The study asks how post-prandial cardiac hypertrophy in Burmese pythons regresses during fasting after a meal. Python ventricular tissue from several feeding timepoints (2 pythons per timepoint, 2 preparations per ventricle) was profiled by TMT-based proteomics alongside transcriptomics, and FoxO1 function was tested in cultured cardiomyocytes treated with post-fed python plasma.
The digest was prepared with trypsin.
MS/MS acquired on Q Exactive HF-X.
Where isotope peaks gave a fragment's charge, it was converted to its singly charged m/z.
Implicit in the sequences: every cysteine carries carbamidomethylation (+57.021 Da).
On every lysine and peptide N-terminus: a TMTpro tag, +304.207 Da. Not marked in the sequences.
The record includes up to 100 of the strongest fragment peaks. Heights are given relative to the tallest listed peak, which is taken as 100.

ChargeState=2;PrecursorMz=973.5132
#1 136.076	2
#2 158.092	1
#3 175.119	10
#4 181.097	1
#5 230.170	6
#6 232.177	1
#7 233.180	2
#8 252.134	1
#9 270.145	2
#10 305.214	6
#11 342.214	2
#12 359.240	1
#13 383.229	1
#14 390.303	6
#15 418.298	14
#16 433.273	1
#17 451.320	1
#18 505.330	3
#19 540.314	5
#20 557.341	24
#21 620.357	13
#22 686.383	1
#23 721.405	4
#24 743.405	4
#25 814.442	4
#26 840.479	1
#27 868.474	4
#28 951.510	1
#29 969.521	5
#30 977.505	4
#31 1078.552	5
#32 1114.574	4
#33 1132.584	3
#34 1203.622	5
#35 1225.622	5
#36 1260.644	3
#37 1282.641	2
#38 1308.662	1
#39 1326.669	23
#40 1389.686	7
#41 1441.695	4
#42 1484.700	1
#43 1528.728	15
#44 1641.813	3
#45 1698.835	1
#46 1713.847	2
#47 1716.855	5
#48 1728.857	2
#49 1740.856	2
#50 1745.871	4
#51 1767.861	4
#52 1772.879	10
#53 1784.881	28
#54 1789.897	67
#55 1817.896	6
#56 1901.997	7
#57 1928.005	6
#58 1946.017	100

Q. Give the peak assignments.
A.
175.12	y1 +R
359.24	y3 +AL
557.34	y5 +PT
686.38	y6 +E
743.41	y7 +G
814.44	y8 +A
977.51	y9 +Y
1078.55	y10 +T
1225.62	y11 +F
1326.67	y12 +T
1441.70	y13 +D
1528.73	y14 +S
418.30	b1 +L
505.33	b2 +S
620.36	b3 +D
721.41	b4 +T
868.47	b5 +F
969.52	b6 +T
1132.58	b7 +Y
1203.62	b8 +A
1260.64	b9 +G
1389.69	b10 +E
158.09	y1-NH3
342.21	y3-NH3
540.31	y5-NH3
1308.66	y12-H2O
951.51	b6-H2O
1114.57	b7-H2O
390.30	a1
840.48	a5
1946.02	precursor
252.13	PTA-H2O internal
270.15	PTA internal
383.23	PTAL internal
136.08	imm Y
305.21	intact tag

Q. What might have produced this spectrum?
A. LSDTFTYAGEPTALR
Assignment confidence: 99%

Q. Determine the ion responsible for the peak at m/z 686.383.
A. m/z 686.383, ion y6, the last 6 residues (EPTALR), charge 1+.

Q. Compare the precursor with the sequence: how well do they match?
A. theoretical_mz=973.5132; error=+0.1 ppm.

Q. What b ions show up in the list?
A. b1, b2, b3, b4, b5, b6, b7, b8, b9 and b10.